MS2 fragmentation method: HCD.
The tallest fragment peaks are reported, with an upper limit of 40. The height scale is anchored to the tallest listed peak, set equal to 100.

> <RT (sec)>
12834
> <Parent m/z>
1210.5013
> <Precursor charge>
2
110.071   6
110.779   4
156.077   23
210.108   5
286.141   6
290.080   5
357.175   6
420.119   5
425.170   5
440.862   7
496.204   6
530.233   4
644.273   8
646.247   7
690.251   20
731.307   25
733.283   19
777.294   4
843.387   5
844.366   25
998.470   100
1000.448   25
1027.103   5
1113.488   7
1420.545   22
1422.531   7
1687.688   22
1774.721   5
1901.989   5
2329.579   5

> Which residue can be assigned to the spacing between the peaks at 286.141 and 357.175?
The distance between the peaks is 71.034, which fits the residue mass of alanine (A), 71.037.

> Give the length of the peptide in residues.
The peptide is 22 residues long.

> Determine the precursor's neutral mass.
2418.988 Da = 2 × (m/z − 1.00728).

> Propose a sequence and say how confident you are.
GDIAEC[Carbamidomethyl]SPAVC[Carbamidomethyl]M[Oxidation]DPGLSNC[Carbamidomethyl]TIH (secure)

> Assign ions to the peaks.
ion	m/z
y1	156.077
y4	530.233
y5	644.273
y6	731.307
y9	998.470
y10	1113.488
y12	1420.545
y15^2	844.366
y16	1774.721
b3	286.141
b4	357.175
b6	646.247
b7	733.283
b10	1000.448
b13	1422.531
int EC[Carbamidomethyl]	290.080
int PAVC[Carbamidomethyl]M[Oxidation]D	690.251
immonium H	110.071